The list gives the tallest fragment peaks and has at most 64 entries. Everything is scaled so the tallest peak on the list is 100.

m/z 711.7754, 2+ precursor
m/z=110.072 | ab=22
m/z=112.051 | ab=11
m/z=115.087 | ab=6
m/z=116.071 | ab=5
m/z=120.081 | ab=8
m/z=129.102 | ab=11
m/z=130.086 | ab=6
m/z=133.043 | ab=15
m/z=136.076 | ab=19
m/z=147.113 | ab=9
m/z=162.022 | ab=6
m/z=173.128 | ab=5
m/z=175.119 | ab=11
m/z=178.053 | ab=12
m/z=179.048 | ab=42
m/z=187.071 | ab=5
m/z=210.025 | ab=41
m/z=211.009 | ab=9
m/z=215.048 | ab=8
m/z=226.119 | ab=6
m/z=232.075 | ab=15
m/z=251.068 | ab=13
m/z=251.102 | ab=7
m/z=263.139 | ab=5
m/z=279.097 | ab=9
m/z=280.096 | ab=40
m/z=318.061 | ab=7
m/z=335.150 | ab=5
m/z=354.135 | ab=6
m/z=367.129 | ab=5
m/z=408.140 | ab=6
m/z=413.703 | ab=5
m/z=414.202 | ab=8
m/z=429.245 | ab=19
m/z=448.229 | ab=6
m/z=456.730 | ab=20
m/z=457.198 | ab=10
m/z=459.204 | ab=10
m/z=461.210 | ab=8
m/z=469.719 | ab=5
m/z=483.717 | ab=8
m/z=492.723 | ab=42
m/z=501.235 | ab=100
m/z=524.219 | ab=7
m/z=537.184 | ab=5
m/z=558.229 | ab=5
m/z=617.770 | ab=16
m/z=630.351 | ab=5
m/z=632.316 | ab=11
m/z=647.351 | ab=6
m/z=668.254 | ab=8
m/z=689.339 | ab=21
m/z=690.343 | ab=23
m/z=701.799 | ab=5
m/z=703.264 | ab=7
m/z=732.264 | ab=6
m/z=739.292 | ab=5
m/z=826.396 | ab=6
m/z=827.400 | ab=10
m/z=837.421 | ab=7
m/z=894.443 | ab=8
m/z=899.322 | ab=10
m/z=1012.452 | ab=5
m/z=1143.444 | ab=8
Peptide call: AC(cam)NQQHC(cam)PFTC(cam) (0.90)
Molecular formula: C56H83N19O19S3 | Precursor mass error: +6.2 ppm | Backbone bonds with an ion: 5 of 10 | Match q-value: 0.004 | Protein match: Chitin-binding type-2 domain-containing protein (PLOB_00037389, A0ABN8P9A9) | Residues: 779-789 | Peptide ends: one end was not made by the enzyme
Assignments: 179.048 (y1) | 280.096 (y2) | 110.072 (Imm-H) | 133.043 (Imm-C(cam)) | 232.075 (b2) | 899.322 (b7) | 120.081 (Imm-F) | 1143.444 (b9) | 703.264 (p-NH3++) | 524.219 (y4) | 739.292 (b6)

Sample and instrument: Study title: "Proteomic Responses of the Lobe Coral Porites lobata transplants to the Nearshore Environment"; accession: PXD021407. Sampled organism(s): Porites lobata. Sample details: material: coral fragment; extract: host S9 post-mitochondrial protein fraction, tryptic digest. Cleavage enzyme: trypsin. The peptide ions were fragmented by HCD; the mass spectrometer was Q Exactive.